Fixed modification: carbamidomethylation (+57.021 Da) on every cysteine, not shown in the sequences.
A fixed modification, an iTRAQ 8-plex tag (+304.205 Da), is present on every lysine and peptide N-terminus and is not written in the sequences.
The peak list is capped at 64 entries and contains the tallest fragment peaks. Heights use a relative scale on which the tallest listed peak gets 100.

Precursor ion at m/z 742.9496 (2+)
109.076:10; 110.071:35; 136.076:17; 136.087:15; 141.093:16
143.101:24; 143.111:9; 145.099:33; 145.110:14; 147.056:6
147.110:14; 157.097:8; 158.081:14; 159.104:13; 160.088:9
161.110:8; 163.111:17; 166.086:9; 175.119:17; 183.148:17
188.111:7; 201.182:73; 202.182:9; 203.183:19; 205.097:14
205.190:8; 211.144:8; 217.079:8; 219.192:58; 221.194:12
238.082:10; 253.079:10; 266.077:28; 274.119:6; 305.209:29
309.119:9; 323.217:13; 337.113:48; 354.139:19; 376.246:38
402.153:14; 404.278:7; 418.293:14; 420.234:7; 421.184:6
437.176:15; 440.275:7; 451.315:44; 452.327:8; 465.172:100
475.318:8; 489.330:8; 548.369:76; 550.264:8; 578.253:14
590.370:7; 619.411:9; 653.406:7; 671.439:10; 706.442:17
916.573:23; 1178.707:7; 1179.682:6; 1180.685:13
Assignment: AITLEAMK
Probability correct: 50%
Other candidates: -
Observed mass: 1483.885 Da
Fragment ions:
451.315	y1
376.246	b1
305.209	intact tag
489.330	b2
590.370	b3

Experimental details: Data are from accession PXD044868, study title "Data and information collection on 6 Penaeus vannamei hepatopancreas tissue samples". Source organism: Penaeus vannamei. Conditions of this sample: material: hepatopancreas; treatment: white spot syndrome virus infection; time: 12 h post infection. The peptides result from digestion with trypsin. Note that the instrument was Q Exactive HF.